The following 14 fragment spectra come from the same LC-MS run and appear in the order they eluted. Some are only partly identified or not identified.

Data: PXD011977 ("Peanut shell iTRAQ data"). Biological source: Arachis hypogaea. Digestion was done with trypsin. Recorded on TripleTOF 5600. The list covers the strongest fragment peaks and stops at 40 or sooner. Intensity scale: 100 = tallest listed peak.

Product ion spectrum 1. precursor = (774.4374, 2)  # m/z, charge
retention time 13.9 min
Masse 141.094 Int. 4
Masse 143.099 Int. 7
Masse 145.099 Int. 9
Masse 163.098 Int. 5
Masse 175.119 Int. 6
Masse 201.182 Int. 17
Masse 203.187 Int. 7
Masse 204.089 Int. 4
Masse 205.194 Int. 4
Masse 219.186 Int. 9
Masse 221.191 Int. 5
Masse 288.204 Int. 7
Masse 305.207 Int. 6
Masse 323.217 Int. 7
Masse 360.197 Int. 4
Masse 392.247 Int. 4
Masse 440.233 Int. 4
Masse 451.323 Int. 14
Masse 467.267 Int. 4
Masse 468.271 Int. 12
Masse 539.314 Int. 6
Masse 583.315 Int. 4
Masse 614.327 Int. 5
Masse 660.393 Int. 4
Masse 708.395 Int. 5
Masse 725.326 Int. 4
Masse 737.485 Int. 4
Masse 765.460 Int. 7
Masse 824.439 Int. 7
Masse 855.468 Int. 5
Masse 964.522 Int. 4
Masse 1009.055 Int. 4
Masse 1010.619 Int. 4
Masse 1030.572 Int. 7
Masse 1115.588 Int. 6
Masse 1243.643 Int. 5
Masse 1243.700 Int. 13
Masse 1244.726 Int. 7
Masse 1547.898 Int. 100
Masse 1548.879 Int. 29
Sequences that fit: {"[+304.2054]-YAGLDVSSK[+304.2054]": "65%"}
Observed mass: 1546.860 Da
What each peak is:
m/z 451.32: y1
m/z 468.27: b1
m/z 539.31: b2
m/z 824.44: b5
m/z 1547.90: precursor

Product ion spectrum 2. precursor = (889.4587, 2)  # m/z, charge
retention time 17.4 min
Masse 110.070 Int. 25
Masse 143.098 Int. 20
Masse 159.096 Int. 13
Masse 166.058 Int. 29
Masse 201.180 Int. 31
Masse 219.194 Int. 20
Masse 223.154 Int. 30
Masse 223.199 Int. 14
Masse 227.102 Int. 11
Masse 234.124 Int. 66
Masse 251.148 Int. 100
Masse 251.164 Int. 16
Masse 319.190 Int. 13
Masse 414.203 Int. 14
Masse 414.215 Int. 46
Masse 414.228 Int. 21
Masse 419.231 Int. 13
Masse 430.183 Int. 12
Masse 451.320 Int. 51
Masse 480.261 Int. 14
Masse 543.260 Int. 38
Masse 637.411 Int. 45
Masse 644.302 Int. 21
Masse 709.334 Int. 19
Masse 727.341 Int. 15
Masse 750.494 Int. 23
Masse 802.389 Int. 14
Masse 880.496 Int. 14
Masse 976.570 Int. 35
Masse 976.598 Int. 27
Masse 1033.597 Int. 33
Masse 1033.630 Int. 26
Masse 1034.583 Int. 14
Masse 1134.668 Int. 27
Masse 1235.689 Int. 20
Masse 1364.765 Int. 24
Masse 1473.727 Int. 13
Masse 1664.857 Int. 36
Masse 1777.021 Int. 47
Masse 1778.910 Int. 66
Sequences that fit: not identified
Observed mass: 1776.903 Da

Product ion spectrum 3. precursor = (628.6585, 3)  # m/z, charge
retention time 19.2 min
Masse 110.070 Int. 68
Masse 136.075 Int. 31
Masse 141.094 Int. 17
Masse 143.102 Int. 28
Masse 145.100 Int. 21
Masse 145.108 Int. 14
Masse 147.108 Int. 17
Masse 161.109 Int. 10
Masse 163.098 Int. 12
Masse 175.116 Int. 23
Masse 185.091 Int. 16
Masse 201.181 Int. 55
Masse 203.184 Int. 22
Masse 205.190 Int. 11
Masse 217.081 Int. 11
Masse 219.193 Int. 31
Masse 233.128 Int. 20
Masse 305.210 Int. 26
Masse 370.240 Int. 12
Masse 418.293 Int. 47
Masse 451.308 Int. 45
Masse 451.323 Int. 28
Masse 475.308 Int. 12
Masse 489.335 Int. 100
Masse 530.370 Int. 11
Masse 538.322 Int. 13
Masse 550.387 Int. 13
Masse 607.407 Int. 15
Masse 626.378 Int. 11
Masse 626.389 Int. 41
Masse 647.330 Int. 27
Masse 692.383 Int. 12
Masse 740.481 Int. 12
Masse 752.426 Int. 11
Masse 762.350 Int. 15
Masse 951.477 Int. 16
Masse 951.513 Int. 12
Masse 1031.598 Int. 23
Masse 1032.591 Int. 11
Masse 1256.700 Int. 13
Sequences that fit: unidentified
Observed mass: 1882.954 Da

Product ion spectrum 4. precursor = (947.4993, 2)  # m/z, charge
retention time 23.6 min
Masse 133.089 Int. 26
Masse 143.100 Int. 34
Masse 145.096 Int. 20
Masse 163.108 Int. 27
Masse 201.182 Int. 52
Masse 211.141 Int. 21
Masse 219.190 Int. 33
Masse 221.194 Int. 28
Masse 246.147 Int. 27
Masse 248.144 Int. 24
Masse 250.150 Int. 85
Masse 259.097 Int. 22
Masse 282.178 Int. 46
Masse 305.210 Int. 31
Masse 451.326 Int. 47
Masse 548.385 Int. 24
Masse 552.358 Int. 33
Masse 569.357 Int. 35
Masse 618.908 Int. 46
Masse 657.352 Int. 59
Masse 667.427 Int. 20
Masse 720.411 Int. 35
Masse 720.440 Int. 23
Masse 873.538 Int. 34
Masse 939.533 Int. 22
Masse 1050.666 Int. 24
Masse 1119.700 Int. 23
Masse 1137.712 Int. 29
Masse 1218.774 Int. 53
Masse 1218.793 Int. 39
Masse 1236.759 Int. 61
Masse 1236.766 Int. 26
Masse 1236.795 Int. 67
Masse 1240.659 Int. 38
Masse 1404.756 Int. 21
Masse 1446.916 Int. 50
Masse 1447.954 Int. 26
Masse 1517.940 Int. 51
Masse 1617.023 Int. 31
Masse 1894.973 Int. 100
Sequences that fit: unidentified
Observed mass: 1892.984 Da

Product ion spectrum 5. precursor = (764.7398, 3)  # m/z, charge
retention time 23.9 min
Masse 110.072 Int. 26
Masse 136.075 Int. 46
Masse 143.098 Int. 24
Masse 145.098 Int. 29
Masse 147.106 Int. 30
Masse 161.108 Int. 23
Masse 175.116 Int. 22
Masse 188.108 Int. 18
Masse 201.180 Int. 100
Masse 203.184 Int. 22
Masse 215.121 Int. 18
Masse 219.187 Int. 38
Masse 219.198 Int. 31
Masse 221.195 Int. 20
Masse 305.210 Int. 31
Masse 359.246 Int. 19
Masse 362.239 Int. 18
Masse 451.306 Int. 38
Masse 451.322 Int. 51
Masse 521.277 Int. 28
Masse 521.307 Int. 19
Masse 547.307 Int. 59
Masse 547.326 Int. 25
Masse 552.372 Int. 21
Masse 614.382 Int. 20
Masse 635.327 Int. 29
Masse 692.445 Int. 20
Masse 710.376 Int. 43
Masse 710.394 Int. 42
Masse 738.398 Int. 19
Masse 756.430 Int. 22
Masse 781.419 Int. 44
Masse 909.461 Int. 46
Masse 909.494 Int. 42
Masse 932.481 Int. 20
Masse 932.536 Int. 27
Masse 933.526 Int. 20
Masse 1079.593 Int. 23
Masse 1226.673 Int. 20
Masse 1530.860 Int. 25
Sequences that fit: no peptide assigned
Observed mass: 2291.198 Da

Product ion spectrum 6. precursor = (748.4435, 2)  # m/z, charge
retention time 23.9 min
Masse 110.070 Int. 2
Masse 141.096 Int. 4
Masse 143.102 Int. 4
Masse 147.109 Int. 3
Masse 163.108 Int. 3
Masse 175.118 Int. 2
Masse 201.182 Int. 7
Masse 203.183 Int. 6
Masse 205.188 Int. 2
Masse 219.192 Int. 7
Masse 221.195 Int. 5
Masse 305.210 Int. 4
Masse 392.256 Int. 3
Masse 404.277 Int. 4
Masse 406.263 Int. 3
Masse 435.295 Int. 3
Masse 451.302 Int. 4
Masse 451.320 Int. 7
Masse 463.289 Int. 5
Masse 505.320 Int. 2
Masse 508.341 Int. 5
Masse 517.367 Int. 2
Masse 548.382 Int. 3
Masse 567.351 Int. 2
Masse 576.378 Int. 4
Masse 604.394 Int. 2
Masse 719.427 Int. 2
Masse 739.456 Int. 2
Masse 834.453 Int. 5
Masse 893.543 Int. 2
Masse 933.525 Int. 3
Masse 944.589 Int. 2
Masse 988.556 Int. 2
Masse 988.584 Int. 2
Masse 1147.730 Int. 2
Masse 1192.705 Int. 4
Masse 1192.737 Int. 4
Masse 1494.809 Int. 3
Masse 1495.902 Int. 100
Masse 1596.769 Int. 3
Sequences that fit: {"[+304.2054]-VLEARDGK[+304.2054]": "80%"}
Observed mass: 1494.872 Da
What each peak is:
m/z 451.32: y1
m/z 508.34: y2
m/z 517.37: b2
m/z 739.46: precursor-H2O²⁺
m/z 988.58: b6
m/z 1495.90: precursor

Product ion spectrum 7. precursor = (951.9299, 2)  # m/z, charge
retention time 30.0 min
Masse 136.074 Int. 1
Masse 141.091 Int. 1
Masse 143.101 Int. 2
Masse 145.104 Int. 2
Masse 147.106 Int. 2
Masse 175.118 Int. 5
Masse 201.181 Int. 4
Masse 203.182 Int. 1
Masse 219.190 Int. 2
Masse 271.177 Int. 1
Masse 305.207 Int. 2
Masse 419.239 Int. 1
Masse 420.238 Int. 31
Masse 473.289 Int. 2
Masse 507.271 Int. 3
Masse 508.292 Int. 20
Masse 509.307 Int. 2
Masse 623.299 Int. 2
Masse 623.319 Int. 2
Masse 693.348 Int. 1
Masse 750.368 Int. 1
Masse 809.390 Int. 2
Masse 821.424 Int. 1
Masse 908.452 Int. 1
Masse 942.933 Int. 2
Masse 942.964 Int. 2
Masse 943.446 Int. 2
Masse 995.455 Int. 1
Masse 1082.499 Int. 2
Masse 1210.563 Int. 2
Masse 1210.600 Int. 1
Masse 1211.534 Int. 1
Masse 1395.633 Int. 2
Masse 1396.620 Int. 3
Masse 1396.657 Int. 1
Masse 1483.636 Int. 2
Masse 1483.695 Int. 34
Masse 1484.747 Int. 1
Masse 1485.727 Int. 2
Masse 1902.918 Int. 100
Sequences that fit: {"[+304.2054]-DDGTDHHC[+57.0215]EIPFR": "30%"}
Observed mass: 1901.845 Da
What each peak is:
m/z 175.12: y1
m/z 419.24: y3
m/z 420.24: b1
m/z 507.27: a2
m/z 693.35: b4
m/z 942.93: precursor-H2O²⁺
m/z 1082.50: b7
m/z 1210.56: y9
m/z 1483.64: y12

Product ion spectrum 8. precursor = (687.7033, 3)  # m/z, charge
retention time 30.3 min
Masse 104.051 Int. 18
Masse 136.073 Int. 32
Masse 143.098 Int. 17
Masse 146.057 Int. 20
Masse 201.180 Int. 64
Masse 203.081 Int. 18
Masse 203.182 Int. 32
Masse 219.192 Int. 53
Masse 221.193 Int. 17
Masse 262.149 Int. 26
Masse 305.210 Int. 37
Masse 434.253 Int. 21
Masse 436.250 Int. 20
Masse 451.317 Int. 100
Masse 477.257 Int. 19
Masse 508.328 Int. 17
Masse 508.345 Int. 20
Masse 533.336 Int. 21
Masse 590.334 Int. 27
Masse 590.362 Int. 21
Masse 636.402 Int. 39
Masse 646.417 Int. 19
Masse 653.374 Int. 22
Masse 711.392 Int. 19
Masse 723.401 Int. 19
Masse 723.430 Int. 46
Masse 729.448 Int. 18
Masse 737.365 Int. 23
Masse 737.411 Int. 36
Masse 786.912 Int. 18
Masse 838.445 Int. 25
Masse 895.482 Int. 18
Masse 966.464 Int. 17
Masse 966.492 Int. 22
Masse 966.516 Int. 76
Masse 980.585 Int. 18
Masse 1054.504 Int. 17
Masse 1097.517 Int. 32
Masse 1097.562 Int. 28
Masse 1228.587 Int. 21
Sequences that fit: {"[+304.2054]-FTGTIVGIEDADSK[+304.2054]": "40%", "[+304.2054]-DGLFMADVNTQLK[+304.2054] as its M+1 isotope": "20%"}
Another sequence also explains some of the peaks.
Observed mass: 2060.088 Da
What each peak is under the best match:
m/z 305.21: tag ion
m/z 451.32: y1
m/z 653.37: y3
m/z 711.39: b4
m/z 980.59: b7

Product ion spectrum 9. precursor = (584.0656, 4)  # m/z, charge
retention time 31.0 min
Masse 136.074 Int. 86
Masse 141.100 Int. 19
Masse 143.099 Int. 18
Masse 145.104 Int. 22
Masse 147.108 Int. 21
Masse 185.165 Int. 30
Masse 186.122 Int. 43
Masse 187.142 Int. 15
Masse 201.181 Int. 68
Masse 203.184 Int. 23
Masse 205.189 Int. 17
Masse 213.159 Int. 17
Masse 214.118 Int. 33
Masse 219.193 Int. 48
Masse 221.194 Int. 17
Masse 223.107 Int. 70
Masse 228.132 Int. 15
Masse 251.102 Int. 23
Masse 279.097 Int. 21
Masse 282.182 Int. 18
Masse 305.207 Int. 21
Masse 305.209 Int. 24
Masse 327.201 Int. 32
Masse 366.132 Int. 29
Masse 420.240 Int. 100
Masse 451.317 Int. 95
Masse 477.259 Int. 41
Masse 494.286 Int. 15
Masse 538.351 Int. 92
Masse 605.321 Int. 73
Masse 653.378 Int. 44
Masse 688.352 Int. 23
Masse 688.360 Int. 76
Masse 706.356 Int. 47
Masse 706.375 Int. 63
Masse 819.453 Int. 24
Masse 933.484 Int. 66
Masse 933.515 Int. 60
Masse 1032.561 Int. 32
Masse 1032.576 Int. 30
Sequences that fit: none found
Observed mass: 2332.233 Da

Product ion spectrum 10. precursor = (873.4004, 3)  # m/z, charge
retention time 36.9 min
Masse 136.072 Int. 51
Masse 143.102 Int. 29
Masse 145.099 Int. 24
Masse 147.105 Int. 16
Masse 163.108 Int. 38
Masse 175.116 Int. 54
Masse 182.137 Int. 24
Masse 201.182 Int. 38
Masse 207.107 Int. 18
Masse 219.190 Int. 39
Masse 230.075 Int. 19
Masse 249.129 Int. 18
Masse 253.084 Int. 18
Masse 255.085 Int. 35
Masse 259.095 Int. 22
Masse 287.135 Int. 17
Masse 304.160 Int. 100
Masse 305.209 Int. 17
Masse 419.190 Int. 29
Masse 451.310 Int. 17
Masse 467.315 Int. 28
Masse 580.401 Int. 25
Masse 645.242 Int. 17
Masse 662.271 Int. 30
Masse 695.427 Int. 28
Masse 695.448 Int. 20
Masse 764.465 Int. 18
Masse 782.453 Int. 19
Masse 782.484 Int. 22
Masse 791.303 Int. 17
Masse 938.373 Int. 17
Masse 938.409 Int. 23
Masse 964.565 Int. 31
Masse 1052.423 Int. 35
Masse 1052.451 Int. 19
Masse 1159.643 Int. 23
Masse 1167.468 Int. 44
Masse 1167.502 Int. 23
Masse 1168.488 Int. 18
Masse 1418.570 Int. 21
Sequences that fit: unidentified
Observed mass: 2617.179 Da

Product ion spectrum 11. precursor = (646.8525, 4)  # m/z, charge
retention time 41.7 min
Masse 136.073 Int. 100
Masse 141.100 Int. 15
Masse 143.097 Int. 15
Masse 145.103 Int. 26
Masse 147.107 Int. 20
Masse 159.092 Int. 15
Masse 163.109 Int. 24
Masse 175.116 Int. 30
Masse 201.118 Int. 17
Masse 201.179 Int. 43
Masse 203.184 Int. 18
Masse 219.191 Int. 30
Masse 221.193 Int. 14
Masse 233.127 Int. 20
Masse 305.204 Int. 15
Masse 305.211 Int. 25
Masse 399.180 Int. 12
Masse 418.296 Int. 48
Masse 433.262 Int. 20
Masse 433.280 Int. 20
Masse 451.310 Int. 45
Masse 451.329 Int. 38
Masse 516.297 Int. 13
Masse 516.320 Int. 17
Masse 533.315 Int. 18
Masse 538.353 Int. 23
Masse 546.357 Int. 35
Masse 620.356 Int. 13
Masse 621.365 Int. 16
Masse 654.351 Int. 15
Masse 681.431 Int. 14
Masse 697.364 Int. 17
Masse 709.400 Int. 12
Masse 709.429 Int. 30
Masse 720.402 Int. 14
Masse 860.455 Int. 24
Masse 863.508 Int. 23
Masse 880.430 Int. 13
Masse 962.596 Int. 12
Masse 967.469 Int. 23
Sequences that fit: not identified
Observed mass: 2583.381 Da

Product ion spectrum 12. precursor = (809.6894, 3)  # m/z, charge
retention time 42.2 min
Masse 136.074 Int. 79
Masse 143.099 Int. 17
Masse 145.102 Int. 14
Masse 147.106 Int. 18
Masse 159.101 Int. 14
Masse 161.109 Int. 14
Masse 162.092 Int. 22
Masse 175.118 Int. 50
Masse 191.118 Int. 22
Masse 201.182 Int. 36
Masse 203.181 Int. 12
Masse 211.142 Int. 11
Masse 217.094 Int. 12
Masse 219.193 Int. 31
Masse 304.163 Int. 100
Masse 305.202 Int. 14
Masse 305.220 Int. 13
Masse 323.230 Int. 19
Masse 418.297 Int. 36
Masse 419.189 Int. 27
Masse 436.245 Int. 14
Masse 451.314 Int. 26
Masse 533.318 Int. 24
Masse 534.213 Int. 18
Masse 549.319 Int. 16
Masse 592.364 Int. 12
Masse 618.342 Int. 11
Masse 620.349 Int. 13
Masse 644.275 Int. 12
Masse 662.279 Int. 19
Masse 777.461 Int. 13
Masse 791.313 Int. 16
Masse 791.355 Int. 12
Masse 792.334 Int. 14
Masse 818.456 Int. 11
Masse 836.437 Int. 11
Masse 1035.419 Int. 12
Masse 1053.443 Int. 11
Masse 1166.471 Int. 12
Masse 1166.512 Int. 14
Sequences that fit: unassigned
Observed mass: 2426.046 Da

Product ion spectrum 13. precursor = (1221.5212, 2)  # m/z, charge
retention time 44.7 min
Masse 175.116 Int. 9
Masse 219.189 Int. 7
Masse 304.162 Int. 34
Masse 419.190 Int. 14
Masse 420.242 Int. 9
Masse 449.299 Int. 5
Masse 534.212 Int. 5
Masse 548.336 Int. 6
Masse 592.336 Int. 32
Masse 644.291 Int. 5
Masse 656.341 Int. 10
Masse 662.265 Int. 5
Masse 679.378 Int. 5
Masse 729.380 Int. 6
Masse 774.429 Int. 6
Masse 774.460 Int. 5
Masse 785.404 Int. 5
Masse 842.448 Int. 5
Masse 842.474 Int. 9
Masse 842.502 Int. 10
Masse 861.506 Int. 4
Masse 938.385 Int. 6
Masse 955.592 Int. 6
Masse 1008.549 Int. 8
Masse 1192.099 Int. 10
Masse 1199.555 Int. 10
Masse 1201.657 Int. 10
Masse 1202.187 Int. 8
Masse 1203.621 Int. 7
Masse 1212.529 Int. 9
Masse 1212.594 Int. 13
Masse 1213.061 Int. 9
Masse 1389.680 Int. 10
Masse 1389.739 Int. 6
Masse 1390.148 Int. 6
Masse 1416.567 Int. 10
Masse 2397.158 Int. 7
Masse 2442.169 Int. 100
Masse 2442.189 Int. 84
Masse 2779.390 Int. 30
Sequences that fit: no peptide assigned
Observed mass: 2441.028 Da

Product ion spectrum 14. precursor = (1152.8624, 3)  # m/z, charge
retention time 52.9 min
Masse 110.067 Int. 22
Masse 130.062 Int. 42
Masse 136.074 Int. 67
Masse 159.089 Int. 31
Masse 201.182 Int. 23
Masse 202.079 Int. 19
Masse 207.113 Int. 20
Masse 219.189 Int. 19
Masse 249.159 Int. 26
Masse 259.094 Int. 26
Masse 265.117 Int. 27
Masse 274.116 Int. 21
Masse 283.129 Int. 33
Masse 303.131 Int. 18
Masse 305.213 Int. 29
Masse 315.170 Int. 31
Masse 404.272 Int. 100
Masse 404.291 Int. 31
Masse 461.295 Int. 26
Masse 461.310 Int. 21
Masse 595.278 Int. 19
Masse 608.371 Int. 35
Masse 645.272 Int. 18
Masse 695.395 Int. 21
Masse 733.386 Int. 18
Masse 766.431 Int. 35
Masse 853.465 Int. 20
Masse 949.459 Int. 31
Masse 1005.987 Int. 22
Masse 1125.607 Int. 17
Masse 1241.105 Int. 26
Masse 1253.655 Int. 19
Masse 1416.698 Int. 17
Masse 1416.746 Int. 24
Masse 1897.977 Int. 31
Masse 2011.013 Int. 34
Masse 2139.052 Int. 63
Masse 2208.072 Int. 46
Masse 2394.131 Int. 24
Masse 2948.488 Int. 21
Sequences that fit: no confident match
Observed mass: 3455.565 Da